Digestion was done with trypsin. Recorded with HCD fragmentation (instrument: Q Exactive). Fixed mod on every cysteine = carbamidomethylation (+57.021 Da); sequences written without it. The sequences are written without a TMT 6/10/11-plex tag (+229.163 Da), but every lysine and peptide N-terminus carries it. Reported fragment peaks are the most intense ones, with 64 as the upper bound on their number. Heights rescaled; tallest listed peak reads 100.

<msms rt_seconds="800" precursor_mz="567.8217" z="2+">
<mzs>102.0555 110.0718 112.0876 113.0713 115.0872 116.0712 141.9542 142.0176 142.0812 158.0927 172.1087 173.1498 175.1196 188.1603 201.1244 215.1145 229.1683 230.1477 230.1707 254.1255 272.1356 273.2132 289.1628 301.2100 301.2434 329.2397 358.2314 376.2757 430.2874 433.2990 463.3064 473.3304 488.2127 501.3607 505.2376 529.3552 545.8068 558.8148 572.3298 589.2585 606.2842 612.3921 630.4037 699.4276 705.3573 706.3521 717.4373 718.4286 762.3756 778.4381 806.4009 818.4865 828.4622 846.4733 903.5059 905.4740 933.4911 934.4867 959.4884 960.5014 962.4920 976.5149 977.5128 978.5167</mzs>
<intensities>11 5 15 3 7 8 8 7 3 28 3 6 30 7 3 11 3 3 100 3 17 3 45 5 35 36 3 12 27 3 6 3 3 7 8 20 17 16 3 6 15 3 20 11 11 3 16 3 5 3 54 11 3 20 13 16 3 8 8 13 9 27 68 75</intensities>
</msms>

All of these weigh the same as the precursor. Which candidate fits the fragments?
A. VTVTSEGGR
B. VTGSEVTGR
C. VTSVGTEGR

A. Counting the matched b and y ions gives 13 for A, 7 for B and 7 for C.

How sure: secure
Marked peaks:
- 175.1196: y1
- 289.1628: y3
- 505.2376: y5
- 606.2842: y6
- 705.3573: y7
- 806.4009: y8
- 329.2397: b1
- 430.2874: b2
- 529.3552: b3
- 630.4037: b4
- 717.4373: b5
- 846.4733: b6
- 903.5059: b7
- 158.0927: y1-NH3
- 215.1145: y2-NH3
- 272.1356: y3-NH3
- 488.2127: y5-NH3
- 589.2585: y6-NH3
- 612.3921: b4-H2O
- 699.4276: b5-H2O
- 828.4622: b6-H2O
- 301.2434: a1
- 501.3607: a3
- 818.4865: a6
- 558.8148: prec-H2O^2+
- 201.1244: internal TV
- 102.0555: imm. E
- 112.0876: imm. R-NH3
- 230.1707: tag ion